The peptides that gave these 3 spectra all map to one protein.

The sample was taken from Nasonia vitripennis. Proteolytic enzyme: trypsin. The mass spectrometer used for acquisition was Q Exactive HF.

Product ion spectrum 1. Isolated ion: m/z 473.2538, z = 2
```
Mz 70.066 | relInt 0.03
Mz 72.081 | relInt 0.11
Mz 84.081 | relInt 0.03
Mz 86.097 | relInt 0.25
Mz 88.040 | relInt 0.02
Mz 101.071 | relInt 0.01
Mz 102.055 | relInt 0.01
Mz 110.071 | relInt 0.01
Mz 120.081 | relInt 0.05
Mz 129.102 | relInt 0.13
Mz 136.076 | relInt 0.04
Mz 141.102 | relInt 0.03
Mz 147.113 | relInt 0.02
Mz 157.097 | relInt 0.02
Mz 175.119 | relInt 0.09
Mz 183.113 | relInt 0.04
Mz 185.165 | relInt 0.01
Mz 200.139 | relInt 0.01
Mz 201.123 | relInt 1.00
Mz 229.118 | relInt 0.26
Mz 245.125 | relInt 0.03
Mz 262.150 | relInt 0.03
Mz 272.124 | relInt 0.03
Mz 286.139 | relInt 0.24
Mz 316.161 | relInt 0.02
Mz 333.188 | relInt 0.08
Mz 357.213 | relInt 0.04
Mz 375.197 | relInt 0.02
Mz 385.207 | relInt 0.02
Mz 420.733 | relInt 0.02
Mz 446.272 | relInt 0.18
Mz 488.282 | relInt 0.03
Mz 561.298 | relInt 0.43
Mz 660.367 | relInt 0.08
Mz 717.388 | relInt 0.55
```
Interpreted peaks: {"72.081": "imm V", "86.097": "imm L/I", "88.040": "a1", "129.102": "GV-CO internal", "157.097": "GV internal", "175.119": "y1", "201.123": "a2", "229.118": "b2", "245.125": "y2-NH3", "262.150": "y2", "272.124": "GVD internal", "286.139": "b3", "316.161": "y3-NH3", "333.188": "y3", "357.213": "a4", "385.207": "b4", "446.272": "y4", "561.298": "y5", "660.367": "y6", "717.388": "y7"}
First choice: DLGVDIASR
Match confidence: high

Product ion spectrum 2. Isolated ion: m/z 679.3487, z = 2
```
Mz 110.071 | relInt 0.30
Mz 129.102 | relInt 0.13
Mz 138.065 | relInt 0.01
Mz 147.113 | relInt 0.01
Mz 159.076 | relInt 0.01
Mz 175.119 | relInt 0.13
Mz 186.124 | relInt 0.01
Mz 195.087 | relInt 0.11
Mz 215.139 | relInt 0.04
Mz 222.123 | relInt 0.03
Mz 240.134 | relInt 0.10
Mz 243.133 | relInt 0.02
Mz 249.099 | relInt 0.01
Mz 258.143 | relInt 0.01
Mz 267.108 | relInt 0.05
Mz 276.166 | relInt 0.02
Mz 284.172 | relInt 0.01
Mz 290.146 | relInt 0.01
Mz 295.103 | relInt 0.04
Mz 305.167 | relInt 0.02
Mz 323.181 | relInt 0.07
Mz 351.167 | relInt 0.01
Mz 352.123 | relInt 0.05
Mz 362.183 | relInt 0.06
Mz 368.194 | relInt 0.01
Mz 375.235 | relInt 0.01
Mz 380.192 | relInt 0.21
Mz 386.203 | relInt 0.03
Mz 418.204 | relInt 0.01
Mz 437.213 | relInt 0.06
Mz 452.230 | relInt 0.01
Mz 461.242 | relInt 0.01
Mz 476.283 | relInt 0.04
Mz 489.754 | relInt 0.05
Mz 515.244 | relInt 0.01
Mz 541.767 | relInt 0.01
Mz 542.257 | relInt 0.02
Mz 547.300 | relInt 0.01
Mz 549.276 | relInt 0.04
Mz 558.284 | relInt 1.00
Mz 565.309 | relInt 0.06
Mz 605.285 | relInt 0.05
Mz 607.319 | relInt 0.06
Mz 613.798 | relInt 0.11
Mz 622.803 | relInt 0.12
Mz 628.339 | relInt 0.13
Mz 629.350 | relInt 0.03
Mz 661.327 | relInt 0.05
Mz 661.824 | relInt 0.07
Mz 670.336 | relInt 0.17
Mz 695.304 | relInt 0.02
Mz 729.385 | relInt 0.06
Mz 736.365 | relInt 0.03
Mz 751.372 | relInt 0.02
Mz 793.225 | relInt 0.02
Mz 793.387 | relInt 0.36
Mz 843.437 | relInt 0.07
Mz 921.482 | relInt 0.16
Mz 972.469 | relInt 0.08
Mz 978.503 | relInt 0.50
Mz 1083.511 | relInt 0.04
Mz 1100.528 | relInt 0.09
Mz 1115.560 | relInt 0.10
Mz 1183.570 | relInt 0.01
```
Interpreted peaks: {"110.071": "imm H", "175.119": "y1", "186.124": "GK internal", "195.087": "HG internal", "215.139": "a2", "243.133": "b2", "249.099": "EH-H2O internal", "267.108": "EH internal", "276.166": "y2", "323.181": "HGK internal", "362.183": "b3-H2O", "375.235": "y3", "380.192": "b3", "437.213": "b4", "461.242": "y8++", "476.283": "y4", "489.754": "y9++", "541.767": "b10++", "547.300": "b5-H2O", "549.276": "y10-H2O++", "558.284": "y10++", "565.309": "b5", "607.319": "y5", "613.798": "y11-H2O++", "622.803": "y11++", "670.336": "p-H2O++", "736.365": "y6", "751.372": "b7", "793.387": "y7", "921.482": "y8", "978.503": "y9", "1115.560": "y10", "1183.570": "b11"}
First choice: IEHGKGEMTVTR
Match confidence: high
Further peaks fit a co-eluting peptide: EKQENTPIQDR (2+), giving b2 258.143, y2 290.146, b3 386.203, y3 418.204, b4 515.244, y5 628.339, y6 729.385, y8 972.469, y9 1100.528

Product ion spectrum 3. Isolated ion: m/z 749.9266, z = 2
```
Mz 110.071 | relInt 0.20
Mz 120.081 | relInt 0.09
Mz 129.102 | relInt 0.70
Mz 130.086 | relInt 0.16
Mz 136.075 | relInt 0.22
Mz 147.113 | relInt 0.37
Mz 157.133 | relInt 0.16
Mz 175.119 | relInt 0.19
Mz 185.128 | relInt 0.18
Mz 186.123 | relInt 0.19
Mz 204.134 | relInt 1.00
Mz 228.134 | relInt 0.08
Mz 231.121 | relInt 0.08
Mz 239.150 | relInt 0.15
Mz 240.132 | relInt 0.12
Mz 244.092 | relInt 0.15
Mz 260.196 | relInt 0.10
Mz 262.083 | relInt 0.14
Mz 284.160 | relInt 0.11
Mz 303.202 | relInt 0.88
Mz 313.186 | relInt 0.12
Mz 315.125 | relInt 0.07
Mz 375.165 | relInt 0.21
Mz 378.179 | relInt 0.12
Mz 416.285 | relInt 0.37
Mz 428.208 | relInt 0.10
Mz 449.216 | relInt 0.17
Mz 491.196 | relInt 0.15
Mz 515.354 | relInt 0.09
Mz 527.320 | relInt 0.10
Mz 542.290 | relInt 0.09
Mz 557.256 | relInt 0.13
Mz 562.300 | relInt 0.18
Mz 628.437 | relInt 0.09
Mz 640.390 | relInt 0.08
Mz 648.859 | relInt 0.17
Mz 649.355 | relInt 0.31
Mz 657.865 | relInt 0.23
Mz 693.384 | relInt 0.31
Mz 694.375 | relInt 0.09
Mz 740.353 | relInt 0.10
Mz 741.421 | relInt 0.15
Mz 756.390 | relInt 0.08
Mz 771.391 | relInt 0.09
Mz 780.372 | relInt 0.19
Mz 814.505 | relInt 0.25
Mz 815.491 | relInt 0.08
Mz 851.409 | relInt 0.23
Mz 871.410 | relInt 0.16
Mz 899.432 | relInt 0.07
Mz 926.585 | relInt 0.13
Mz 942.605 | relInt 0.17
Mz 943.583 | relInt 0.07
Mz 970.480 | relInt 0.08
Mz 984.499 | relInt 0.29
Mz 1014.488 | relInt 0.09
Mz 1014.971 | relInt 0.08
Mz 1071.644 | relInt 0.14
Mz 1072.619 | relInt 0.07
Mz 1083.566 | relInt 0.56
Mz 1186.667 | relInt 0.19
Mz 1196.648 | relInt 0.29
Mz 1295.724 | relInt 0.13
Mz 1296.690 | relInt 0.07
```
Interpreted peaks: {"129.102": "y1-H2O", "130.086": "y1-NH3", "147.113": "y1", "157.133": "a2", "185.128": "b2", "186.123": "y2-H2O", "204.134": "y2", "244.092": "QD internal", "303.202": "y3", "313.186": "b3", "416.285": "y4", "515.354": "y5", "527.320": "y10-H2O++", "542.290": "b10++", "557.256": "b5", "628.437": "y6", "648.859": "y12-H2O++", "649.355": "y12-NH3++", "657.865": "y12++", "693.384": "y13++", "756.390": "b7", "814.505": "y8", "871.410": "b8", "942.605": "y9", "984.499": "b9", "1071.644": "y10", "1083.566": "b10", "1186.667": "y11", "1196.648": "b11", "1295.724": "b12"}
First choice: LAQDEKADLVIVGK
Match confidence: high

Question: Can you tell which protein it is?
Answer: Electron transfer flavoprotein subunit beta (100114751, A0A7M7G9M9).

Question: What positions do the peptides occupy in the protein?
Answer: LAQDEKADLVIVGK (109-122), IEHGKGEMTVTR (151-162), DLGVDIASR (211-219).

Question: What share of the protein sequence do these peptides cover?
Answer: Sequence coverage is 14% (35 of 253 residues).